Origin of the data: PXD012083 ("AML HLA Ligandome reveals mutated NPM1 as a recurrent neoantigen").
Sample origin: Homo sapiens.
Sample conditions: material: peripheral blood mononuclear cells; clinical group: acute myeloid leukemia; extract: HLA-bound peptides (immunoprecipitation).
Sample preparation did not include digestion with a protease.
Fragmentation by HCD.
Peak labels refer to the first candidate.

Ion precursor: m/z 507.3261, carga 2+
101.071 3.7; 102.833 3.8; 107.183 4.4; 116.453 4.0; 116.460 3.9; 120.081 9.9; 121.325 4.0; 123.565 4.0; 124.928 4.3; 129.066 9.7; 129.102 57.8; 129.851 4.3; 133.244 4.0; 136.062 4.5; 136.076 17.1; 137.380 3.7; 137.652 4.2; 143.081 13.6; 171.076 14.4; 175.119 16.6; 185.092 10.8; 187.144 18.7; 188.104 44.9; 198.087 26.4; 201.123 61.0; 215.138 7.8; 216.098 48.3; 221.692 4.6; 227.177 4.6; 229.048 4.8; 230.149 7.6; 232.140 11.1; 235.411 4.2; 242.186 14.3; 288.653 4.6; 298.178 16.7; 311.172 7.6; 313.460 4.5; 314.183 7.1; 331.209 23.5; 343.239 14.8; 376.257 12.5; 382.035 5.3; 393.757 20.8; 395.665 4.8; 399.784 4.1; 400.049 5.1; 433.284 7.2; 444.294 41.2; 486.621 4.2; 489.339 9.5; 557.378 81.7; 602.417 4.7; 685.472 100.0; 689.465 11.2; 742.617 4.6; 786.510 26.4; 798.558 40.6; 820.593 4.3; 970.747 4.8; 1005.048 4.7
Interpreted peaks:
175.119: y1 +R
232.140: y2 +G
331.209: y3 +V
444.294: y4 +I
557.378: y5 +L
685.472: y6 +K
343.239: y6(2+)
798.558: y7 +I
399.784: y7(2+)
216.098: b2 +NT
314.183: y3-NH3
198.087: b2-H2O
311.172: b3-H2O
188.104: a2
187.144: internal-TI-CO
215.138: internal-TI
227.177: internal-LI
242.186: internal-IK
Call: NTIKLIVGR
Confidence: 99%
Also possible: none in contention
Formula: C45H84N14O12
Error: -1.6 ppm
Matched intensity: 55%
Cleavages seen: 7 of 8
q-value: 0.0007